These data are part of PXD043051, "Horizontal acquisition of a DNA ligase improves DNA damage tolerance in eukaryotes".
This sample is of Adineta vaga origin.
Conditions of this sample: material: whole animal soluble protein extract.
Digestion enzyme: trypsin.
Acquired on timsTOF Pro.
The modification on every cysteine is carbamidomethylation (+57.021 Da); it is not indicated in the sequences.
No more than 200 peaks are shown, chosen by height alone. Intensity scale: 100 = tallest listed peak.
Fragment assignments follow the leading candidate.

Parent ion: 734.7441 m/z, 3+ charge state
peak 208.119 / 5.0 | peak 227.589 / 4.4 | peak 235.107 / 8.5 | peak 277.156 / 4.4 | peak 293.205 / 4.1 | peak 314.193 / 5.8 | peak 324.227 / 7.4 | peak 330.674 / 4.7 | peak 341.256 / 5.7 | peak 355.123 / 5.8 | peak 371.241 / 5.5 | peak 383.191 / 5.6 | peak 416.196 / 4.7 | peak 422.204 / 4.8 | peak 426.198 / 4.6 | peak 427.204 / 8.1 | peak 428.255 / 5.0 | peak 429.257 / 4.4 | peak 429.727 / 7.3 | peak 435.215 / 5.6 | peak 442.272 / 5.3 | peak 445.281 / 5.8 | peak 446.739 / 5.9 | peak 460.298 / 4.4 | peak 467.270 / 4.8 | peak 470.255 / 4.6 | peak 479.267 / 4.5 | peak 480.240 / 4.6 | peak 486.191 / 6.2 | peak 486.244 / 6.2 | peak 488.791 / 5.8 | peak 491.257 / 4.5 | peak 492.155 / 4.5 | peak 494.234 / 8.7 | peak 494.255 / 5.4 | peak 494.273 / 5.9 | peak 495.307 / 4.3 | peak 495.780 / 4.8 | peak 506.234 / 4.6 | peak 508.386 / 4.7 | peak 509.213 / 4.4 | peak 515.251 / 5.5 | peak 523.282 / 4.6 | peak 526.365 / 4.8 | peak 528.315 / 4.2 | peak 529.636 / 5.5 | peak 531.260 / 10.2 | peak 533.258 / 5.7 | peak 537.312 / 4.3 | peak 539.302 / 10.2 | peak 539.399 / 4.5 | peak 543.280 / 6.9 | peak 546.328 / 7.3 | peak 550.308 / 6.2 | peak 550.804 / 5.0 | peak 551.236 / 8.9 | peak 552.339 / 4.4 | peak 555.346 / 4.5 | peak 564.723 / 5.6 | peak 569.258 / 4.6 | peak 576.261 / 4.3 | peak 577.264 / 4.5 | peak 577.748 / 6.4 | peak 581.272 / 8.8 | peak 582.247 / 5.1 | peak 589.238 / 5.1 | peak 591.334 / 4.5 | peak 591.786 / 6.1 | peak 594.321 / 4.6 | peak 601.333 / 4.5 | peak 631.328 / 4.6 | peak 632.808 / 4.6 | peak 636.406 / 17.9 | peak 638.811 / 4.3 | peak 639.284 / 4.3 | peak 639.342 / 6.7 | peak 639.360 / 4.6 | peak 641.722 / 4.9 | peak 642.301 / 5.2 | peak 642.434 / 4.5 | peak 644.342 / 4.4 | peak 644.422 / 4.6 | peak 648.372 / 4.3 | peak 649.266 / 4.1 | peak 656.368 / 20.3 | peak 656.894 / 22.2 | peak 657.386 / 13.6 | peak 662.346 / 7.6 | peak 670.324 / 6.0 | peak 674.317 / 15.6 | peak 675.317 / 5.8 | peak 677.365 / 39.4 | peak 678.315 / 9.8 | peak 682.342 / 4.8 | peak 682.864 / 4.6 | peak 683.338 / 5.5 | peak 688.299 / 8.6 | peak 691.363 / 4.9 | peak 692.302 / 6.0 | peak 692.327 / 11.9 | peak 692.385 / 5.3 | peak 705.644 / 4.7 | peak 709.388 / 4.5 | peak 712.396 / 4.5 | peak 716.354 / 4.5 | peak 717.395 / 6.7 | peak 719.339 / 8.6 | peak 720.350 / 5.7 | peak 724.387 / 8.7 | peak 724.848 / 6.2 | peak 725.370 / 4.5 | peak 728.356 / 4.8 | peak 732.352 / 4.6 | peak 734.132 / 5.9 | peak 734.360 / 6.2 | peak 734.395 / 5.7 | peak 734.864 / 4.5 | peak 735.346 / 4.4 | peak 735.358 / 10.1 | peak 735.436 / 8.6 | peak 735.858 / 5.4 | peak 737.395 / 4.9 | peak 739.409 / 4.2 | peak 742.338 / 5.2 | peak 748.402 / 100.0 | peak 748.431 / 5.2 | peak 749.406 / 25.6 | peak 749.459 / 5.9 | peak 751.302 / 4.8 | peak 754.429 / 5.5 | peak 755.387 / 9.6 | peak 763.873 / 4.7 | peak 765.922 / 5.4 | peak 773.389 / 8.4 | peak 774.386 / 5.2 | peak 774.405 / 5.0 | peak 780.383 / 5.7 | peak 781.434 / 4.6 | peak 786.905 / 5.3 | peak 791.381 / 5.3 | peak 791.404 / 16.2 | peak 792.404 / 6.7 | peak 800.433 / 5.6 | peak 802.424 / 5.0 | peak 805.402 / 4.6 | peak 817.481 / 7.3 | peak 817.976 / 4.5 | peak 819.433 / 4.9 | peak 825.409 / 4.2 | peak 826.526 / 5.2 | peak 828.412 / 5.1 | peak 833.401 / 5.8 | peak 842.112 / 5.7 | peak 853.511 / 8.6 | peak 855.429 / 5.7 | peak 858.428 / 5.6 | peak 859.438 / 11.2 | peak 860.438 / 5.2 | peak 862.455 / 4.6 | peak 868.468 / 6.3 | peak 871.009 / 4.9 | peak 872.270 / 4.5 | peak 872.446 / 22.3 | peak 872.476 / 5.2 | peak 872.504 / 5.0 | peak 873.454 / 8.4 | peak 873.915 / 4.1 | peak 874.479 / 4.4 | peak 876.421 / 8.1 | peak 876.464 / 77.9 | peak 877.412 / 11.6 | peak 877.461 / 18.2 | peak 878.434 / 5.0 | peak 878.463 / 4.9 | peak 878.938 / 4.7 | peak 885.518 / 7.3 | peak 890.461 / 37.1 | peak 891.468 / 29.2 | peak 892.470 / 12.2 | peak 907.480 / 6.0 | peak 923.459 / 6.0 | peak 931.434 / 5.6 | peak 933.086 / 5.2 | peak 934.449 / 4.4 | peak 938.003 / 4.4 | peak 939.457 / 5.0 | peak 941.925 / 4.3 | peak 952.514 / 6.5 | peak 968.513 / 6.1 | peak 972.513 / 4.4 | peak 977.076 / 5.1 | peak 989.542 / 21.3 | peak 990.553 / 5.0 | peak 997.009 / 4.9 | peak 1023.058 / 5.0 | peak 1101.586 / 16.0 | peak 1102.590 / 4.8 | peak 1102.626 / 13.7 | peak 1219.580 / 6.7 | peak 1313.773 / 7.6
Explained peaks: y5+ at 546.328 | y6+ at 677.365 | y7+ at 748.402 | y8+ at 876.464 | y9+ at 989.542 | y10+ at 1102.626 | y12++ at 656.894 | b2+ at 235.107 | b6+ at 692.327 | b7+ at 791.404 | b8+ at 890.461 | y4-NH3+ at 442.272 | y5-H2O+ at 528.315 | y6-NH3++ at 330.674 | y8-NH3+ at 859.438 | y8-H2O++ at 429.727 | y9-NH3+ at 972.513 | y12-NH3++ at 648.372 | b6-H2O+ at 674.317 | b7-H2O+ at 773.389 | b8-H2O+ at 872.446 | int YL at 277.156 | int PIL at 324.227 | int PILLQA at 636.406 | b6-H2O+ 13C at 675.317 | y7+ 13C at 749.406 | b7-H2O+ 13C at 774.386 | b7+ 13C at 792.404 | y8-NH3+ 13C at 860.438 | b8-H2O+ 13C at 873.454 | y8+ 13C at 877.461 | y8+ 13C2 at 878.463 | b8+ 13C at 891.468 | b8+ 13C2 at 892.470 | y9+ 13C at 990.553
Proposed sequence: AYLDQTVVPILLQAMSQLAK
Chance of being right: 0.99
PTMs: none; Precursor mass error: -1.1 ppm; Share of listed intensity explained: 39%; Backbone bonds with an ion: 10 of 19; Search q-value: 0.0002; Observed mass: 2201.210 Da